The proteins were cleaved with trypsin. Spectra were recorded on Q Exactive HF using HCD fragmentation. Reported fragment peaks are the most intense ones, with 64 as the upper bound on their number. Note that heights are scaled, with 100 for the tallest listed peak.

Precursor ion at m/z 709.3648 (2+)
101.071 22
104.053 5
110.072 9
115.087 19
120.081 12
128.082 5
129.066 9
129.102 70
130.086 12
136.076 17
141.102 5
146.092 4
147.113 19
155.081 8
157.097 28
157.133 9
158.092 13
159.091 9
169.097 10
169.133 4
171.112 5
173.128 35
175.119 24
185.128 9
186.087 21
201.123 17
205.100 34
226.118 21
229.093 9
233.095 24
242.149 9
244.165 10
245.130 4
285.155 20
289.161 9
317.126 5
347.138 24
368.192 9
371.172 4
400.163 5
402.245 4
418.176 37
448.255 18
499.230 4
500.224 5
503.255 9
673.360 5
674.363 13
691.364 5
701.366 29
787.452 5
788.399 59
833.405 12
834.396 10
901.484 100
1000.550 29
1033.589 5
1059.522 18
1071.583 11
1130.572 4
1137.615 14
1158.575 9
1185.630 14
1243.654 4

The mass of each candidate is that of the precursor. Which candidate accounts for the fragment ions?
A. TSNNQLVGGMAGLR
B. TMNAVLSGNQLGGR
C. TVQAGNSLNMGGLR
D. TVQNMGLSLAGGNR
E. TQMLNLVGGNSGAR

Choose B, TMNAVLSGNQLGGR.

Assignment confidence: very strong, 99%
Peak annotations: y1 (175.119), y3 (289.161), y4 (402.245), y7 (701.366), y8 (788.399), y9 (901.484), y10 (1000.550), y11 (1071.583), y12 (1185.630), b2 (233.095), b3 (347.138), b4 (418.176), y1-NH3 (158.092), b4-H2O (400.163), b5-H2O (499.230), a2 (205.100), int AV (171.112), int LS-CO (173.128), int NA (186.087), int LS (201.123), int QL (242.149), int NAV (285.155), int MNA (317.126), immonium Q (101.071), immonium M (104.053)